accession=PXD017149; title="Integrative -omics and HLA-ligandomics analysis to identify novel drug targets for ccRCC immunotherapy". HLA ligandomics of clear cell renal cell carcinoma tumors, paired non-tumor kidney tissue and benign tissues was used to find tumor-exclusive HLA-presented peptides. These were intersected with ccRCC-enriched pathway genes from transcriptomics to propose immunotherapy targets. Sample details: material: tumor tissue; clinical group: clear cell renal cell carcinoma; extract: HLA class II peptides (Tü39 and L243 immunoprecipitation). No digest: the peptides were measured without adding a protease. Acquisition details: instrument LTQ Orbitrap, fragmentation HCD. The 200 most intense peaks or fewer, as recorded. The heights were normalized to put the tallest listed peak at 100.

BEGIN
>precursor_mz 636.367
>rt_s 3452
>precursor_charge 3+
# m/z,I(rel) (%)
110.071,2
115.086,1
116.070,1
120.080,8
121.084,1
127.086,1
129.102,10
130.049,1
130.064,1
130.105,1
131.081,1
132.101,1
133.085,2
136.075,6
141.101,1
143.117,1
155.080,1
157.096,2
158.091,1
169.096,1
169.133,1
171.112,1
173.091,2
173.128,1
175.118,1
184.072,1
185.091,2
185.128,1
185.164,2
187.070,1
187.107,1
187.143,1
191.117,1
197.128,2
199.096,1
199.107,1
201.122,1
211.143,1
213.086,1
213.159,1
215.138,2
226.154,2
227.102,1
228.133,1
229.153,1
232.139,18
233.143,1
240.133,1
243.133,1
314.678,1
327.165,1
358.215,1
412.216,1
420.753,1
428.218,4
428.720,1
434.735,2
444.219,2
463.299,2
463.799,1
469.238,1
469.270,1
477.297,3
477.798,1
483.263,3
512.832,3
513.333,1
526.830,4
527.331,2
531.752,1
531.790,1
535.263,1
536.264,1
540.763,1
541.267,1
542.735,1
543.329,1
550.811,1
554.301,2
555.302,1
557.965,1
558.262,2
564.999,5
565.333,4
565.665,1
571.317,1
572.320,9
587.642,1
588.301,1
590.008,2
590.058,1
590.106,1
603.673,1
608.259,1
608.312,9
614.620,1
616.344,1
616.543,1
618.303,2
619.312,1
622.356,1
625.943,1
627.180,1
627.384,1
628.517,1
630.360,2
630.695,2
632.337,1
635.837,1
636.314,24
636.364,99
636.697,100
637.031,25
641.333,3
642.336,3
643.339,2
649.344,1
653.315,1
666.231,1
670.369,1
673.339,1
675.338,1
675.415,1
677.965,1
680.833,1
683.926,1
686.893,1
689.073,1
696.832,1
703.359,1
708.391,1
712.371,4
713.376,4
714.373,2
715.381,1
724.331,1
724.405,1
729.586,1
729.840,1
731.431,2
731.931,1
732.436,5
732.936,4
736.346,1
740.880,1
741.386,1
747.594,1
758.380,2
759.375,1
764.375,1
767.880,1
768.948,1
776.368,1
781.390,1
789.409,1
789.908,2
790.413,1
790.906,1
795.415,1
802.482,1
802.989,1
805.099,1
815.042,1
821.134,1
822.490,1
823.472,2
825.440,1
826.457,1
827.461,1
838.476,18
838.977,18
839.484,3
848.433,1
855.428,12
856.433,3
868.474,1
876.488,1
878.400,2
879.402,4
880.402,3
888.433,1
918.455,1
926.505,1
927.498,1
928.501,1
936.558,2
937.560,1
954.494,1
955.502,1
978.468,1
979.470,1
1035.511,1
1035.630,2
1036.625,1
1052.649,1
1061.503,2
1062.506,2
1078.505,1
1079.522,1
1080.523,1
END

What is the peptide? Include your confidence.
VDRTRIVIVPSLNPDGR (99%)

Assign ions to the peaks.
636.697: p^3+ iso1 | 636.364: p^3+ | 637.031: p^3+ iso2 | 838.476: b15^2+ | 232.139: y2 | 838.977: b15^2+ iso1 | 855.428: y8 | 732.436: b13^2+ | 564.999: y15^3+ | 526.830: b9^2+ | 565.333: y15^3+ iso1 | 732.936: b13^2+ iso1 | 428.218: y8^2+ | 839.484: b15^2+ iso2 | 856.433: y8 iso1 | 477.297: b8^2+ | 936.558: b8-NH3 | 630.360: p-H2O^3+ | 527.331: b9^2+ iso1 | 630.695: p-H2O^3+ iso1 | 558.262: y5 | 758.380: y7 | 823.472: b7-NH3 | 1035.630: b9-NH3 | 444.219: y4 | 954.494: y9 | 937.560: b8-NH3 iso1 | 565.665: y15^3+ iso2 | 428.720: y8^2+ iso1 | 175.118: y1 | 187.107: a2 | 420.753: b7^2+ | 768.948: y14^2+ | 314.678: b5^2+ | 233.143: y2 iso1 | 1052.649: b9 | 955.502: y9 iso1 | 469.238: y9-NH3^2+ | 477.798: b8^2+ iso1 | 675.415: b12^2+ | 724.405: b6-NH3 | 412.216: internal-PSLN | 1036.625: b9-NH3 iso1 | 158.091: y1-NH3 | 822.490: b7-H2O
Probable second peptide in the scan: RSAGYLDDVTLASARPGPG (3+, m/z 634.99): 173.091: y2 | 327.165: y4 | 483.263: y5 | 535.263: b5 | 554.301: y6 | 641.333: y7 | 712.371: y8 | 878.400: b8 | 926.505: y10 | 1078.505: b10